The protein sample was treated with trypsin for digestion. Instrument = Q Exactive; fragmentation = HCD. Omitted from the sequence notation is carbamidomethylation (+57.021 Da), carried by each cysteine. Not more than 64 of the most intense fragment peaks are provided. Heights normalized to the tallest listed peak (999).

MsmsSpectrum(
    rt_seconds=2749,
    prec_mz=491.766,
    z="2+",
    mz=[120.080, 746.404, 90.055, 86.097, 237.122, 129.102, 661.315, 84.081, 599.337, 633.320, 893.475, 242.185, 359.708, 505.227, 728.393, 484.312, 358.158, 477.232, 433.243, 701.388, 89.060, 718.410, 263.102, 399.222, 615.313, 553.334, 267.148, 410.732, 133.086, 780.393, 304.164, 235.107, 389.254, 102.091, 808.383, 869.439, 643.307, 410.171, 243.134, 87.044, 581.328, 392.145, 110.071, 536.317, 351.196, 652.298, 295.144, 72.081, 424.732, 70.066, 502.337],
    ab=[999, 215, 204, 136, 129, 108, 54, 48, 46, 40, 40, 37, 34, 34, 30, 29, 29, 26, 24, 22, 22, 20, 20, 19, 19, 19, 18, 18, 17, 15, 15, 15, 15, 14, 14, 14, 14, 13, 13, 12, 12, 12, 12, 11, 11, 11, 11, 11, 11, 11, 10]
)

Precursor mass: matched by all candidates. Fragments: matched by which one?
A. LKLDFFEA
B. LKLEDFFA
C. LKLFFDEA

Chosen: B (LKLEDFFA). Ion matches (b and y): 4 for A, 8 for B and 5 for C.

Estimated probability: 99%
Fragment matches: 84.081 -> imm. K-NH3 | 86.097 -> imm. L/I | 90.055 -> y1 | 120.080 -> imm. F | 235.107 -> int. DF-CO | 237.122 -> y2 | 242.185 -> b2 | 243.134 -> int. LE | 263.102 -> int. DF | 267.148 -> int. FF-CO | 295.144 -> int. FF | 358.158 -> int. LED | 392.145 -> int. EDF | 410.171 -> int. DFF | 484.312 -> b4 | 505.227 -> int. LEDF | 581.328 -> b5-H2O | 599.337 -> b5 | 718.410 -> a6 | 728.393 -> b6-H2O | 746.404 -> b6 | 869.439 -> y7 | 893.475 -> b7